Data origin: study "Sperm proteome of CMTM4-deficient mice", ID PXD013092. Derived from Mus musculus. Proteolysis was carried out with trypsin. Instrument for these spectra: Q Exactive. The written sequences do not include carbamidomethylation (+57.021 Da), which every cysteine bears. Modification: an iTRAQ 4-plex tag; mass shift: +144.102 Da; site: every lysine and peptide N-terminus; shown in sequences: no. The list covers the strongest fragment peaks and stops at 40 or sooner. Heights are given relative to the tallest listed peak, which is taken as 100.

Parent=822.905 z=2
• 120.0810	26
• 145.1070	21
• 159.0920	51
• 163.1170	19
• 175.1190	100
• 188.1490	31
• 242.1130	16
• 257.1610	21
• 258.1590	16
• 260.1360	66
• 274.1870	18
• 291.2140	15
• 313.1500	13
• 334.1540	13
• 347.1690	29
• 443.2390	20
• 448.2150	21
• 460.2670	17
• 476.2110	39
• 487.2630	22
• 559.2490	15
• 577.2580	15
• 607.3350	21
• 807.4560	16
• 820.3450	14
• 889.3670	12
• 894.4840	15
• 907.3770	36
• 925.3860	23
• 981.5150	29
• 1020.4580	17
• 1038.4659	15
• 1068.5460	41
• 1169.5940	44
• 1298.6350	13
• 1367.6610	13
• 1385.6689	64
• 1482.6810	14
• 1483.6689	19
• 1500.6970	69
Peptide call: N[Deamidated]SETSSSSLFWVR
Confidence: 0.99
Mods: deamidation on N1 | Theoretical neutral mass: 1643.7913 Da | Explained intensity: 75% | Bond coverage: 12 of 12 | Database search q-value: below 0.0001 | Source protein: Flavin-containing monooxygenase (Gm4846, B2RWH8) | Position in protein: 505-517 | Protein's organism: Mus musculus
Identified fragments:
120.0810  imm. F
159.0920  imm. W
175.1190  y1
257.1610  y2-NH3
260.1360  b1
274.1870  y2
334.1540  int. FW
347.1690  b2
443.2390  y3-NH3
448.2150  a3
460.2670  y3
476.2110  b3
559.2490  b4-H2O
577.2580  b4
607.3350  y4
807.4560  y6
820.3450  b7-H2O
894.4840  y7
907.3770  b8-H2O
925.3860  b8
981.5150  y8
1020.4580  b9-H2O
1038.4659  b9
1068.5460  y9
1169.5940  y10
1298.6350  y11
1367.6610  y12-H2O
1385.6689  y12